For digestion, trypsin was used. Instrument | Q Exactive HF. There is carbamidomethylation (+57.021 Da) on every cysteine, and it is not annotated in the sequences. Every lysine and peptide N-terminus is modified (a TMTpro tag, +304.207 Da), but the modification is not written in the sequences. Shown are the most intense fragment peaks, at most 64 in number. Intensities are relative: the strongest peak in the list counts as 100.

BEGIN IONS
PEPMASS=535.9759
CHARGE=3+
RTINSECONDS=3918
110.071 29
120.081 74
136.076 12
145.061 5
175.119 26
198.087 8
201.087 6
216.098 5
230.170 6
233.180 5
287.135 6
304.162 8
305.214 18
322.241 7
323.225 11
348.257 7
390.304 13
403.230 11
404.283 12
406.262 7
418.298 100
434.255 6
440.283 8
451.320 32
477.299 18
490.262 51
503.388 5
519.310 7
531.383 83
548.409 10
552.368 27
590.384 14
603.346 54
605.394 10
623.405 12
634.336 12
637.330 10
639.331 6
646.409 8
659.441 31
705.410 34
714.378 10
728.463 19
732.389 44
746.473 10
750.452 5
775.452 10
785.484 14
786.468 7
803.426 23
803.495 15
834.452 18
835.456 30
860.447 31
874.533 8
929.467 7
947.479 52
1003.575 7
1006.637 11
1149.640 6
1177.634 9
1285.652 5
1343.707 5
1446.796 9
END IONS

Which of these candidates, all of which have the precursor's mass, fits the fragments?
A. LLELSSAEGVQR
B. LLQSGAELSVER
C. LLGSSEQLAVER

Candidate B, LLQSGAELSVER. In terms of matched b and y ions, the counts are 3 for A, 16 for B and 5 for C.

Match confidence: very strong
Identified fragments:
145.06  internal SG
175.12  y1
198.09  internal QS-H2O
201.09  internal AE
216.10  internal QS
287.14  y2-NH3
304.16  y2
305.21  cleaved tag
390.30  a1
403.23  y3
418.30  b1
490.26  y4
503.39  a2
531.38  b2
603.35  y5
659.44  b3
714.38  y6-H2O
728.46  b4-H2O
732.39  y6
746.47  b4
785.48  b5-H2O
786.47  b5-NH3
803.43  y7
803.50  b5
860.45  y8
874.53  b6
929.47  y9-H2O
947.48  y9
1003.58  b7